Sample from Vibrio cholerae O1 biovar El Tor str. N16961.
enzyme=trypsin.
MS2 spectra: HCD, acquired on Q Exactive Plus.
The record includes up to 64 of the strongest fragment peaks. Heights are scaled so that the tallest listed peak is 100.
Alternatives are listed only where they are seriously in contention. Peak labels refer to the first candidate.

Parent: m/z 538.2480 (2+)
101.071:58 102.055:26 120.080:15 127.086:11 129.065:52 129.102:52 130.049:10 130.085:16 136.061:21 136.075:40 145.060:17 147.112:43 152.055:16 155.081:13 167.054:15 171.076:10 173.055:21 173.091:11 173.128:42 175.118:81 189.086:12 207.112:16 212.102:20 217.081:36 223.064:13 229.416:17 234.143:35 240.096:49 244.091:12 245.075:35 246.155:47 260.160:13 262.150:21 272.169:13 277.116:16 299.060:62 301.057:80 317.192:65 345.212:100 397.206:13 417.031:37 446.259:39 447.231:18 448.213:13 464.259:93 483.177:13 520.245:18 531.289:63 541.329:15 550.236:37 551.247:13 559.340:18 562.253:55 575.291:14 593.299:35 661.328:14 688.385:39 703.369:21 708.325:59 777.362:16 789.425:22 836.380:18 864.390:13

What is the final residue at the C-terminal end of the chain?
R, arginine.

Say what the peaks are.
175.118 (y1 +R); 246.155 (y2 +A); 317.192 (y3 +A); 464.259 (y4 +F); 593.299 (y5 +E); 708.325 (y6 +D); 836.380 (y7 +Q); 240.096 (b2 +(pyro)-QQ); 483.177 (b4 +QD); 447.231 (y4-NH3); 575.291 (y5-H2O); 212.102 (a2); 101.071 (imm Q); 102.055 (imm E); 120.080 (imm F)

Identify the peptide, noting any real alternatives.
(pyro)-QQQDEFAAR
Reliability: fairly confident, 90%

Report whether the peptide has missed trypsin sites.
The peptide contains none.